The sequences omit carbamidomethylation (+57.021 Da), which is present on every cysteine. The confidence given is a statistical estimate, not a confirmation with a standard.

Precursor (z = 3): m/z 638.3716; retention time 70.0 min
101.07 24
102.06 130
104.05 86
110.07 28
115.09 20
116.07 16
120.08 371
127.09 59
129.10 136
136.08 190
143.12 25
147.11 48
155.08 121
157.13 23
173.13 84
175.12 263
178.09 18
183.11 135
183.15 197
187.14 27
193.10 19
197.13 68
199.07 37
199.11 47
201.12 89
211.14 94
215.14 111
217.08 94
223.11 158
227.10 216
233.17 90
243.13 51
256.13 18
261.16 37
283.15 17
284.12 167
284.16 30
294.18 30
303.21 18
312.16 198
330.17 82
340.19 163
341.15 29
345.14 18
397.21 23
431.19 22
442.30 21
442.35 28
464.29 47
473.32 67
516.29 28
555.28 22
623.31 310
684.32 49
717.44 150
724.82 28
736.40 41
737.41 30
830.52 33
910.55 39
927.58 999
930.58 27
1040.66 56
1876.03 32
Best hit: ISEIFGPELPIMIGIKR - 0.99
PTMs: none
Elemental formula: C89H149N21O23S
Monoisotopic mass: 1912.0856 Da
Backbone bonds with an ion: 9 of 16
Observed mass: 1912.093 Da
Order not fixed by the main ion series: I1-S2, I4-E8, M12-I13, G14-I15
Peak assignments: y1 +R = 175.12, y2 +K = 303.21, y4 +GI = 473.32, y6 +MI = 717.44, y7 +I = 830.52, y8 +P = 927.58, y8++ = 464.29, y9 +L = 1040.66, b2 +IS = 201.12, b3 +E = 330.17, y8-NH3 = 910.55, b2-H2O = 183.11, b3-H2O = 312.16, a2 = 173.13, GP-CO internal = 127.09, GP internal = 155.08, LP-CO internal = 183.15, SE-H2O internal = 199.07, PE-CO internal = 199.11, LP internal = 211.14, EI-CO internal = 215.14, SE internal = 217.08, PE internal = 227.10, IF-CO internal = 233.17, EI internal = 243.13, IF internal = 261.16, GPE internal = 284.12, PEL internal = 340.19, GPEL internal = 397.21, FGPE internal = 431.19, imm. E = 102.06, imm. M = 104.05, imm. F = 120.08

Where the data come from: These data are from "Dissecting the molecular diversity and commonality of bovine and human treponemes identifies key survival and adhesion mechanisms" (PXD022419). Experimental condition: material: cell pellet. The proteins were cleaved with trypsin. Run on Q Exactive.